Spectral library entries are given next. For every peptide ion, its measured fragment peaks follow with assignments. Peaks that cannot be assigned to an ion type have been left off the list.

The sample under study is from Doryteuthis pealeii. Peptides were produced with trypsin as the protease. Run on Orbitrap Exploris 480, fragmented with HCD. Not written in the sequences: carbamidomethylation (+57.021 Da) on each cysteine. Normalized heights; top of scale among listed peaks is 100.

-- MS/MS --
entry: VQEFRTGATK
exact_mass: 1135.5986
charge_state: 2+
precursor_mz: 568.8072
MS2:
129.102=31.6 <y1-H2O>
130.086=29.5 <y1-NH3>
147.113=41.7 <y1>
200.140=4.7 <a2>
211.108=21.1 <b2-NH3>
228.134=36.0 <b2>
230.150=7.4 <y2-H2O>
248.161=19.7 <y2>
258.109=5.6 <int. QE>
357.177=5.3 <b3>
376.218=4.4 <y4>
477.267=6.9 <y5>
510.268=19.2 <y9-H2O²⁺>
510.761=36.1 <y9-NH3²⁺>
519.273=35.5 <y9²⁺>
559.801=4.5 <p-H2O²⁺>
633.369=6.6 <y6>
660.347=4.4 <b5>
780.436=37.2 <y7>
818.417=4.9 <b7>
861.457=19.9 <a8>
889.452=21.0 <b8>
891.467=16.7 <y8-H2O>
892.457=13.1 <y8-NH3>
909.479=100.0 <y8>
962.506=14.9 <a9>
972.489=5.6 <b9-H2O>
990.501=14.3 <b9>
1019.528=5.6 <y9-H2O>
1020.512=22.8 <y9-NH3>
1037.538=27.7 <y9>
Confidence: high

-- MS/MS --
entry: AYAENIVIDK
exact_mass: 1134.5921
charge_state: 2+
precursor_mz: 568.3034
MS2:
129.102=5.2 <y1-H2O>
130.086=4.1 <y1-NH3>
136.076=100.0 <Y immonium>
147.113=10.8 <y1>
173.092=4.1 <int. AE-CO>
185.165=1.6 <int. IV-CO>
200.139=4.3 <int. NI-CO>
201.087=6.4 <int. AE>
207.113=90.0 <a2>
213.160=2.2 <int. IV>
228.134=6.2 <int. NI>
235.108=31.1 <b2>
244.093=4.8 <int. EN>
244.129=2.9 <y2-H2O>
262.140=16.8 <y2>
306.145=4.1 <b3>
315.130=17.2 <int. AEN>
327.203=6.7 <int. NIV>
328.186=1.1 <int. VID>
339.166=2.7 <int. ENI-H2O>
357.177=6.8 <int. ENI>
364.150=1.1 <int. YAE>
375.224=18.5 <y3>
428.214=16.5 <int. AENI>
456.246=4.1 <int. ENIV>
474.292=13.9 <y4>
587.377=4.1 <y5>
701.419=11.0 <y6>
812.456=4.2 <y7-H2O>
830.462=10.9 <y7>
901.498=25.6 <y8>
1064.564=1.4 <y9>
Confidence: high